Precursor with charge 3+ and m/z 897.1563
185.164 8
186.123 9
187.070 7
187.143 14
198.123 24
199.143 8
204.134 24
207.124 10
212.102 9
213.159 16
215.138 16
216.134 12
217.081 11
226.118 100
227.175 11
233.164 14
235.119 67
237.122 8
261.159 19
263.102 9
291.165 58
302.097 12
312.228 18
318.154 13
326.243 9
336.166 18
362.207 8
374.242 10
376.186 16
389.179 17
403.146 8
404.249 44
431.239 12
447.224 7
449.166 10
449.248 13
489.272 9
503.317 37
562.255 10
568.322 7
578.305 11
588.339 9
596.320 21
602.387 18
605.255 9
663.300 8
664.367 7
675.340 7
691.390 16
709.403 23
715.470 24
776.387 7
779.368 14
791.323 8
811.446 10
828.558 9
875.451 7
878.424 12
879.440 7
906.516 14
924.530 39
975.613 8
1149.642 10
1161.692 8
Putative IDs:
- SKPHTLFLPQYTDADFILVVLSGK - 50%
- SKPHTIFLPQYTDADFILVVLSGK - 50%
The I/L forms fit the peaks equally well.
Peak assignments, taking the likeliest candidate: 291.165 (y3), 404.249 (y4), 924.530 (b8), 503.317 (y5), 198.123 (b2-H2O), 715.470 (y7), 204.134 (y2), 709.403 (internal PHTLFL), 596.320 (internal PHTLF), 336.166 (internal PHT), 602.387 (y6), 312.228 (internal LVV), 389.179 (internal PQY), 376.186 (internal DFI), 906.516 (b8-H2O), 318.154 (internal PHT-H2O), 449.248 (internal PHTL), 302.097 (internal DAD), 216.134 (b2), 811.446 (b7), 449.166 (internal DADF), 374.242 (internal LFL), 1149.642 (b10), 186.123 (y2-H2O), 326.243 (internal ILV), 828.558 (y8), 489.272 (internal DFIL), 605.255 (internal PQYTD), 362.207 (internal TLF), 403.146 (internal TDAD), 1161.692 (y11), 975.613 (y9), 447.224 (internal ADFI)

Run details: Peptides were produced with trypsin as the protease. For these spectra the fragmentation method was HCD.